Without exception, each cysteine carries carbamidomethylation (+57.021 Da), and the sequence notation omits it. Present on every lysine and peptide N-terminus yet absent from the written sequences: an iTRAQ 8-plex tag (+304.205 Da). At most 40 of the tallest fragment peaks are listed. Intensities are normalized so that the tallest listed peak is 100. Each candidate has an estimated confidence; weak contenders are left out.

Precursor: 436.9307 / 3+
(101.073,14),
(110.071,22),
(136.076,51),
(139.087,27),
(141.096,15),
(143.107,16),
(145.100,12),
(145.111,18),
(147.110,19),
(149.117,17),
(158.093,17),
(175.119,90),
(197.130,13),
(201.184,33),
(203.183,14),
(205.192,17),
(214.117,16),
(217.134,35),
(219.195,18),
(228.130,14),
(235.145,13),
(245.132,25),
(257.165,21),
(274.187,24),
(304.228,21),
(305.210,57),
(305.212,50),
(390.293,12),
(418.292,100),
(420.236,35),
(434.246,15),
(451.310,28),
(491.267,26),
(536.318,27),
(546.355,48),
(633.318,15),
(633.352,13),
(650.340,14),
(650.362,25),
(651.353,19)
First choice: IQINVYVR
Confidence: secure
Modifications: only the fixed ones; Calculated monoisotopic mass: 1307.7868 Da; Precursor error: -12.6 ppm; Backbone bonds with an ion: 5 of 7; Protein match: Scavenger receptor class B member 2 (SCARB2, A0ABI7YPN9); Residues: 383-390; Organism: Felis catus; Observed mass: 1307.770 Da
Annotation:
(101.073,14) ?,
(110.071,22) ?,
(136.076,51) Y immonium,
(139.087,27) ?,
(141.096,15) ?,
(143.107,16) ?,
(145.100,12) ?,
(145.111,18) ?,
(147.110,19) ?,
(149.117,17) ?,
(158.093,17) y1-NH3,
(175.119,90) y1,
(197.130,13) ?,
(201.184,33) ?,
(203.183,14) ?,
(205.192,17) ?,
(214.117,16) ?,
(217.134,35) ?,
(219.195,18) ?,
(228.130,14) ?,
(235.145,13) ?,
(245.132,25) ?,
(257.165,21) ?,
(274.187,24) y2,
(304.228,21) ?,
(305.210,57) ?,
(305.212,50) tag ion,
(390.293,12) ?,
(418.292,100) ?,
(420.236,35) ?,
(434.246,15) ?,
(451.310,28) ?,
(491.267,26) ?,
(536.318,27) y4,
(546.355,48) b2,
(633.318,15) ?,
(633.352,13) ?,
(650.340,14) ?,
(650.362,25) y5,
(651.353,19) ?

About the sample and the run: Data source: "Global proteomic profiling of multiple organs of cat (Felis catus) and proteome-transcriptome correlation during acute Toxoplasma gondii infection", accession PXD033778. The sample was prepared from Felis catus. The sample: time: 7 days post-infection. The proteins underwent trypsin digestion. Instrument of acquisition: TripleTOF 5600.